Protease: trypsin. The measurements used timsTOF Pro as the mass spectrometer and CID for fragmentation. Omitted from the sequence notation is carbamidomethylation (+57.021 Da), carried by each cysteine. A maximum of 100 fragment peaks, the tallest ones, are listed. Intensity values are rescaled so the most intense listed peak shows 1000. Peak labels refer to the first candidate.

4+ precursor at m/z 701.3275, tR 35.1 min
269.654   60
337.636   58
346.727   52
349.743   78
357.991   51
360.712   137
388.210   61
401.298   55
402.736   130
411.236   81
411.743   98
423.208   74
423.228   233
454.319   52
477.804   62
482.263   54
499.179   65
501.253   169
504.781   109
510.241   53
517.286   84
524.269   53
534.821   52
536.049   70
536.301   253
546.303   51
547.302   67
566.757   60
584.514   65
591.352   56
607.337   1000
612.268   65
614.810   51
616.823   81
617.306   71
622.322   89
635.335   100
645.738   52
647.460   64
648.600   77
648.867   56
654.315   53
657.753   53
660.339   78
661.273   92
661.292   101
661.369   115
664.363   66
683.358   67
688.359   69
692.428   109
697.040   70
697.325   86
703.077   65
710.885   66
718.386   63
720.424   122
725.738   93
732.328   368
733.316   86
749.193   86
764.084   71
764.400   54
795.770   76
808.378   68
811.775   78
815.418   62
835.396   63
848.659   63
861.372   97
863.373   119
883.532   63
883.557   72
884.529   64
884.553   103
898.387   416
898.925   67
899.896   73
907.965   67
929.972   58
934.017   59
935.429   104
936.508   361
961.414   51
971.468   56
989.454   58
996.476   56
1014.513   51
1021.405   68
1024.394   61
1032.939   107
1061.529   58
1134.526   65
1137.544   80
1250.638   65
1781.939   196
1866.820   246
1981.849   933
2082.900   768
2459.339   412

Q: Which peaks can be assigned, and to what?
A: 501.253 y3 +YYR; 661.273 y4 +C; 732.328 y5 +A; 861.372 y6 +E; 1021.405 y7 +C; 898.387 y14^2; 1866.820 y15 +A; 1981.849 y16 +D; 2082.900 y17 +T; 423.208 b3 +RHE; 536.301 b4 +I; 607.337 b5 +A; 720.424 b6 +I; 360.712 b6^2; 411.236 b7^2 +T; 936.508 b8 +D; 661.369 b12^2; 1781.939 b16; 971.468 b17^2 +C; 1032.939 y17-18^2; 1061.529 b10-17; 692.428 a6

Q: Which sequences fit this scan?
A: RHEIAITDAASRPSFECEACYYR
Conf.: very strong